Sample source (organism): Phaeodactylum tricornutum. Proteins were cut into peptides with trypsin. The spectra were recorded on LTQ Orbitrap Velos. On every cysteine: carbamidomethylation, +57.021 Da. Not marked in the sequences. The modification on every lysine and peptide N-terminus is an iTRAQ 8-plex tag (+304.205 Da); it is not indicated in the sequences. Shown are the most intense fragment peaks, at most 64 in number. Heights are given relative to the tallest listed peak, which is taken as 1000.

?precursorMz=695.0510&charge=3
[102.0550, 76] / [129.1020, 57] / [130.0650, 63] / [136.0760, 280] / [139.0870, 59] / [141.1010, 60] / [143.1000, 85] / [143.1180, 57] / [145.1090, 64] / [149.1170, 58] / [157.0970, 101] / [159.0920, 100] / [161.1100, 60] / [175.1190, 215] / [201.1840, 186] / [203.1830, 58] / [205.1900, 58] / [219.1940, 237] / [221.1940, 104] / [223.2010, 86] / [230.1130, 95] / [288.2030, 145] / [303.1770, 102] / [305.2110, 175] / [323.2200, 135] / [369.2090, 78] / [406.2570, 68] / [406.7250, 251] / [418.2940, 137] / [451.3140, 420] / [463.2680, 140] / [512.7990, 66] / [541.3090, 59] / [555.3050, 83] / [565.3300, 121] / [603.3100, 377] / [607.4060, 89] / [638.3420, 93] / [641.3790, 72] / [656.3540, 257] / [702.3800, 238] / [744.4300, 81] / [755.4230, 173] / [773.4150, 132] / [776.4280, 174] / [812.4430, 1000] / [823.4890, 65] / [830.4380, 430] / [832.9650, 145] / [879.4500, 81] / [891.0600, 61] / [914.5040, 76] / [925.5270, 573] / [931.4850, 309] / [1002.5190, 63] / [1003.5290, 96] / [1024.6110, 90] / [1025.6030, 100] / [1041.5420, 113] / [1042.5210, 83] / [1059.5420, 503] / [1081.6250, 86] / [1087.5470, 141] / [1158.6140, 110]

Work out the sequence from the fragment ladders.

Precursor at m/z 695.0510 and 3+, hence neutral mass 2082.131 Da.

Take water plus a proton (19.018) as the start and read the y series from the C-terminus:
y1 175.1190: +156.1012 = R
y2 288.2030: +113.0840 = L/I
y ion 603.3100: +315.1070 = possibly E + W (order not shown)
y ion 702.3800: +99.0700 = V
y ion 773.4150: +71.0350 = A
y ion 830.4380: +57.0230 = G
y ion 931.4850: +101.0470 = T
y ion 1002.5190: +71.0340 = A
y ion 1059.5420: +57.0230 = G
y ion 1158.6140: +99.0720 = V
From: last y ion; to: whole peptide (MH+); difference: 924.52 = an open gap

The b ladder begins at 1.007 (a proton) and is read from the N-terminus:
b2 555.3050: +554.2977 = possibly S + Y, after taking off the terminal +304.21 (order not shown)
b3 656.3540: +101.0490 = T
b4 755.4230: +99.0690 = V
b5 812.4430: +57.0200 = G
b6 925.5270: +113.0840 = L/I
b7 1024.6110: +99.0840 = V
b8 1081.6250: +57.0140 = G

These singly charged ions give only part of the sequence: [554.2977]TVGLVGATGAV[315.1070]LR. Read L as L or I.

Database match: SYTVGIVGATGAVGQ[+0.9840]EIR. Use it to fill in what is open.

554.2977 = [+304.2054]-SY (calculated 554.301)
315.1070 = GQ[+0.9840]E (calculated 315.107)
Whole peptide: calculated 2082.126 Da, measured 2082.131.

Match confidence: 0.95
Matched peaks: 102.0550 is imm E, 129.1020 is int. VG-CO, 136.0760 is imm Y, 157.0970 is int. VG, 175.1190 is y1, 230.1130 is int. GAT, 288.2030 is y2, 305.2110 is tag ion, 555.3050 is b2, 603.3100 is y5, 638.3420 is b3-H2O, 656.3540 is b3, 702.3800 is y6, 755.4230 is b4, 773.4150 is y7, 812.4430 is b5, 830.4380 is y8, 925.5270 is b6, 931.4850 is y9, 1002.5190 is y10, 1024.6110 is b7, 1041.5420 is y11-H2O, 1042.5210 is y11-NH3, 1059.5420 is y11, 1081.6250 is b8, 1158.6140 is y12